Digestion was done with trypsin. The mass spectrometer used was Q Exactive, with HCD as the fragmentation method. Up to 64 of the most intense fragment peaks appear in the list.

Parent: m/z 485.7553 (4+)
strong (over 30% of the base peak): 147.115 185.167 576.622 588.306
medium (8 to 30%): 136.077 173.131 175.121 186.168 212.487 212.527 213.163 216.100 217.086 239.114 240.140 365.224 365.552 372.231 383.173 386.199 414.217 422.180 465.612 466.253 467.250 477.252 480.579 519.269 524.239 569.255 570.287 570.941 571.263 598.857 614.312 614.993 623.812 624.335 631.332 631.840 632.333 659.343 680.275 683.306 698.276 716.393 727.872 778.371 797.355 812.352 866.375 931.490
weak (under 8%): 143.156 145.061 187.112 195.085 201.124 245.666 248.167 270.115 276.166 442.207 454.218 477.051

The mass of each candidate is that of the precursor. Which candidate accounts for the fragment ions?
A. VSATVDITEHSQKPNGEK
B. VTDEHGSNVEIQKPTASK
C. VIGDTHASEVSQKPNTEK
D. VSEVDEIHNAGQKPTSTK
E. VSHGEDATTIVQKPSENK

C.

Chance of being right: 0.99
Peak annotations:
| m/z | ion |
|---|---|
| 147.115 | y1 |
| 588.306 | y5 |
| 716.393 | y6 |
| 931.490 | y8 |
| 466.253 | y8²⁺ |
| 659.343 | y12²⁺ |
| 727.872 | y13²⁺ |
| 519.269 | y14³⁺ |
| 576.622 | y16³⁺ |
| 614.312 | y17³⁺ |
| 213.163 | b2 |
| 570.287 | y5-H2O |
| 414.217 | y7-NH3²⁺ |
| 185.167 | a2 |
| 216.100 | int(SQ) |
| 217.086 | int(DT) |
| 239.114 | int(TH) |